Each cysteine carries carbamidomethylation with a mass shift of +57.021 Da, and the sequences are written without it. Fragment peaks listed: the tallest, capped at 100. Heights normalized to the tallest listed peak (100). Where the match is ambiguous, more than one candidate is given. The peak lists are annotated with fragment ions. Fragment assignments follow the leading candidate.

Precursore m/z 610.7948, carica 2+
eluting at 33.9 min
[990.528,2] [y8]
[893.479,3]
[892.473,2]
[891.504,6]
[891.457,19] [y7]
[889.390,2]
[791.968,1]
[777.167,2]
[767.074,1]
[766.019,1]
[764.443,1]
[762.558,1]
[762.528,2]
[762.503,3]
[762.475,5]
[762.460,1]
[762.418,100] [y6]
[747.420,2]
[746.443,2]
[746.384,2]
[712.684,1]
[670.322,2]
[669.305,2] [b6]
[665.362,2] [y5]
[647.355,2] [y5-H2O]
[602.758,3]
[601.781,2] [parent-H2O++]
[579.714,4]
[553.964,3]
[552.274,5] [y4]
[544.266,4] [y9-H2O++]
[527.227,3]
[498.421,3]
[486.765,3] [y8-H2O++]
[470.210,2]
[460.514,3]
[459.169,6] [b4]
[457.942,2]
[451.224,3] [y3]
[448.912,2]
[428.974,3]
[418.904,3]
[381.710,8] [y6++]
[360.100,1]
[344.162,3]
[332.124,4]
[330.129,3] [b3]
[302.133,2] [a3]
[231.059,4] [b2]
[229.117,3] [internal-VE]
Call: DDVEPITEFR
Estimated probability: 99%
Formula: C53H81N13O20
Calculated monoisotopic mass: 1219.5721 Da
Precursor mass error: +2.4 ppm
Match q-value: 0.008
From protein: Methylosome subunit pICln (CLNS1A, P54105)
Position in protein: 104-113
Taxon: Homo sapiens
Specificity: one end was not made by the enzyme

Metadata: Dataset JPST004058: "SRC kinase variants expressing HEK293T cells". The specimen is from Homo sapiens. Sample conditions: strain: HEK293T; material: cell lysate; extract: TiO2 phosphopeptide enrichment. Digest: trypsin.